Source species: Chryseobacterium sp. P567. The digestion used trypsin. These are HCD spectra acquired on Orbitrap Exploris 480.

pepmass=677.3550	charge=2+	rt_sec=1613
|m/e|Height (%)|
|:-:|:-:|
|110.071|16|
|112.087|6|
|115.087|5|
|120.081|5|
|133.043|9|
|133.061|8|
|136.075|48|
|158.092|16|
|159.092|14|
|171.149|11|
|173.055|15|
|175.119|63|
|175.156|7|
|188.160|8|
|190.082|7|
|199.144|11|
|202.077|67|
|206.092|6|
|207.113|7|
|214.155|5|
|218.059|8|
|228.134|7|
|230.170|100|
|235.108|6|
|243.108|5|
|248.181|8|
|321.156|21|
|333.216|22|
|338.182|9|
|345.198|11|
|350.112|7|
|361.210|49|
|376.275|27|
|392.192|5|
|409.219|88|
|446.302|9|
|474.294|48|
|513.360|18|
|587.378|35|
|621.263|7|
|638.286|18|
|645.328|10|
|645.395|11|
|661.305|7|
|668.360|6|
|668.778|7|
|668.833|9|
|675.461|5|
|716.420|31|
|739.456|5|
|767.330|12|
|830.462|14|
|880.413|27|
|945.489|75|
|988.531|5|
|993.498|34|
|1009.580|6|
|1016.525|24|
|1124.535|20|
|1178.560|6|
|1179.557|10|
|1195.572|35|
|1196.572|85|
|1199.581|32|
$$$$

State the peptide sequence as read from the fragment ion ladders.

Precursor (2+) at m/z 677.3550: neutral mass 1352.695 Da.

y ladder, read from the C-terminal end, beginning with water plus a proton (19.018):
y1 175.119: +156.101 = R
y2 338.182: +163.063 = Y
y3 409.219: +71.037 = A
y5 638.286: +229.067 = perhaps D + N (order unknown)
y6 767.330: +129.044 = E
y7 880.413: +113.083 = L/I
y8 993.498: +113.085 = L/I
Between the last y ion and the whole peptide (MH+): 360.20 = M with the terminal +229.16

With a proton (1.007) as the starting point, the b ladder from the N-terminus reads:
b1 361.210: +360.203 = M with the terminal +229.16
b2 474.294: +113.084 = L/I
b3 587.378: +113.084 = L/I
b4 716.420: +129.042 = E
b5 830.462: +114.042 = N
b6 945.489: +115.027 = D
b7 1016.525: +71.036 = A
From the last b ion up to MH+ less water: 319.17 = perhaps R + Y (order unknown)

It matches (tmt)-MIIENDAYR, which is 1352.696 Da by calculation. These steps cannot tell L from I.

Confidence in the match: 0.99
Annotated peaks: 112.087 (imm(R-NH3)), 136.075 (imm(Y)), 158.092 (y1-NH3), 175.119 (y1), 207.113 (int AY-CO), 230.170 (cleaved tag), 235.108 (int AY), 321.156 (y2-NH3), 333.216 (a1), 338.182 (y2), 361.210 (b1), 392.192 (y3-NH3), 409.219 (y3), 446.302 (a2), 474.294 (b2), 587.378 (b3), 621.263 (y5-NH3), 638.286 (y5), 716.420 (b4), 767.330 (y6), 830.462 (b5), 880.413 (y7), 945.489 (b6), 988.531 (a7), 993.498 (y8), 1016.525 (b7)